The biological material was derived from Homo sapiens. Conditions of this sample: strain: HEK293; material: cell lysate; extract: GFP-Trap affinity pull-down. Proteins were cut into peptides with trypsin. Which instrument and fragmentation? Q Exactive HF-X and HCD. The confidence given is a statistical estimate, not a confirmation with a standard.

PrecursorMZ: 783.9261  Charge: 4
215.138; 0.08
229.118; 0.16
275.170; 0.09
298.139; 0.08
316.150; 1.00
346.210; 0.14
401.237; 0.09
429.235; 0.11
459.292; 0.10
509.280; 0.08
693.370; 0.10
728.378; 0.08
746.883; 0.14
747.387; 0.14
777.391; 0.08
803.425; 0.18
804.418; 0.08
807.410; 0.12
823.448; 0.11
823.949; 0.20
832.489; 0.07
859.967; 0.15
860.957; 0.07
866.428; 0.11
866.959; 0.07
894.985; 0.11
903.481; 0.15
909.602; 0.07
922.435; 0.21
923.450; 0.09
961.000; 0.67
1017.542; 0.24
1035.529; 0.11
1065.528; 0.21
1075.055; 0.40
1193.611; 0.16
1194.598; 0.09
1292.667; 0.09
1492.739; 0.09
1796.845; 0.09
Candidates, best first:
* AAPDPVLEAGPVAHGPLPVPLVLDNGSFQVR	low
Neutral mass: 3131.675 Da
Fragment annotation: y8 = 922.435, y7 = 807.410, b19²⁺ = 894.985, y9 = 1035.529, y6 = 693.370, b27²⁺ = 1292.667
Likely also present: SLDLDSIIAEVKAQYEDIAQK [z=3] - y2 = 275.170, b3 = 316.150, y3 = 346.210, b4 = 429.235, y4 = 459.292, y7 = 866.428, y10 = 1193.611